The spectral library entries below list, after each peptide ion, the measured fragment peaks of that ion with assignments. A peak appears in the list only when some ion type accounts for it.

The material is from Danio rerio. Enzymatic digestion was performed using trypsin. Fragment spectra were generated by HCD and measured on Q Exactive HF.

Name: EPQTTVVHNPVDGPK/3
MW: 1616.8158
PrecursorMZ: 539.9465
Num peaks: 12
209.092 749 b2-H2O
301.188 976 y3
337.151 999 b3-H2O
432.222 661 y8++
481.757 644 y9++
531.287 524 y10++
581.815 515 y11++
612.335 743 y6
632.338 710 y12++
687.854 730 y13-NH3++
726.380 607 y7
863.438 665 y8
Conf.: 0.99

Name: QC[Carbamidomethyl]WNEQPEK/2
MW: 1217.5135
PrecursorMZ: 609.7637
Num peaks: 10
147.113 262 y1
159.092 500 immonium W
227.104 232 int(PE)
289.097 167 b2
373.208 999 y3
600.757 794 precursor-H2O++
630.315 199 y5
744.352 295 y6
828.319 273 b6-H2O
930.438 383 y7
Conf.: 0.99